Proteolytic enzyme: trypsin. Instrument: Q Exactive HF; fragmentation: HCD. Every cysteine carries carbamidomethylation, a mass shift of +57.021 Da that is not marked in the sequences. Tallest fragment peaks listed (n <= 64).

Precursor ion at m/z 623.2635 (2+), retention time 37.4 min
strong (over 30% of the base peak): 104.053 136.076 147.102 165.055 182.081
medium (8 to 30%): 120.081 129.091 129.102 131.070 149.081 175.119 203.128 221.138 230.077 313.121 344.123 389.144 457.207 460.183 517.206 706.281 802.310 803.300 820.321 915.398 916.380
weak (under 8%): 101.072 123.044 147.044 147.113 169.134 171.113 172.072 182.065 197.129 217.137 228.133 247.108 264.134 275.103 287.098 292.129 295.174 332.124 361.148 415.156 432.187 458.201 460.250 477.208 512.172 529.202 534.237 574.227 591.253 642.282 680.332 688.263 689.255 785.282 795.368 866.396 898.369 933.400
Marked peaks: y1 = 182.081 | y2 = 313.121 | b2 = 292.129 | b5 = 477.208 | b6 = 534.237 | b7 = 591.253 | b8 = 706.281 | b9 = 820.321 | b10 = 933.400 | b2-17 = 275.103 | b3-17 = 332.124 | b4-17 = 389.144 | b5-17 = 460.183 | b6-17 = 517.206 | b7-17 = 574.227 | b8-18 = 688.263 | b8-17 = 689.255 | b9-18 = 802.310 | b9-17 = 803.300 | b10-18 = 915.398 | b10-17 = 916.380 | a1 = 101.072 | a2 = 264.134 | NL internal = 228.133 | DN internal = 230.077 | GDN internal = 287.098 | GGDN internal = 344.123 | Imm-M = 104.053 | Imm-Y = 136.076
Best candidate: QYGGAGGDNLMY
Posterior probability: 99%
Chemical formula: C53H76N14O19S
Theoretical neutral mass: 1244.5132 Da
Mass error: -0.6 ppm
Cleavages seen: 8 of 11
Precursor neutral mass: 1244.512 Da
Termini: one end was not made by the enzyme
Residues the ladder does not order: Q1-Y2, G3-A5